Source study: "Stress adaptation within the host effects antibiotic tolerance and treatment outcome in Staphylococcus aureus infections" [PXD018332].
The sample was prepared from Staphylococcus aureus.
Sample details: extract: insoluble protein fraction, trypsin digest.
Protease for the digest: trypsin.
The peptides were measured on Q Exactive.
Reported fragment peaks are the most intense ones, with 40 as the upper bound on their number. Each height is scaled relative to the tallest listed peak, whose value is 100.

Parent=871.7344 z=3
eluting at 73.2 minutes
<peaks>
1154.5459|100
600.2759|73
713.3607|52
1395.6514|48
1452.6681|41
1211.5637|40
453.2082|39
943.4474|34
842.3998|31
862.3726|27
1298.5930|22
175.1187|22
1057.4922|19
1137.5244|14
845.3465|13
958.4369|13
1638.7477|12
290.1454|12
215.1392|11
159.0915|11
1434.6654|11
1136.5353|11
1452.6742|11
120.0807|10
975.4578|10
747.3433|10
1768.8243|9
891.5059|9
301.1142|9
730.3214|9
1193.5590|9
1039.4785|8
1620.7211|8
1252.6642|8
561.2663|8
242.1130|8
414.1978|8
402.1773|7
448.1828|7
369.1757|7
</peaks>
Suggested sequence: IEGNFWDIGEGPSGPNTEIFYDR - very strong
Modified residues: none | Chemical formula: C118H165N29O39 | Theoretical neutral mass: 2612.1819 Da | Explained intensity: 90% | Cleavages seen: 18 of 22 | Taxon: Staphylococcus aureus | Stretches of unproven order: I1-N4, G9-E10
Explained peaks:
<peaks>
1154.5459|100 = y9
600.2759|73 = y4
713.3607|52 = y5
1395.6514|48 = y12
1452.6681|41 = ?
1211.5637|40 = y10
453.2082|39 = y3
943.4474|34 = y7
842.3998|31 = y6
862.3726|27 = b7
1298.5930|22 = y11
175.1187|22 = y1
1057.4922|19 = y8
1137.5244|14 = y9-NH3
845.3465|13 = b7-NH3
958.4369|13 = b8-NH3
1638.7477|12 = y15
290.1454|12 = y2
215.1392|11 = a2
159.0915|11 = immonium W
1434.6654|11 = y13-H2O
1136.5353|11 = y9-H2O
1452.6742|11 = y13
120.0807|10 = immonium F
975.4578|10 = b8
747.3433|10 = b6
1768.8243|9 = ?
891.5059|9 = ?
301.1142|9 = internal EGN
730.3214|9 = b6-NH3
1193.5590|9 = y10-H2O
1039.4785|8 = y8-H2O
1620.7211|8 = y15-H2O
1252.6642|8 = ?
561.2663|8 = b5
242.1130|8 = internal GPS
414.1978|8 = b4
402.1773|7 = ?
448.1828|7 = internal EGNF
369.1757|7 = ?
</peaks>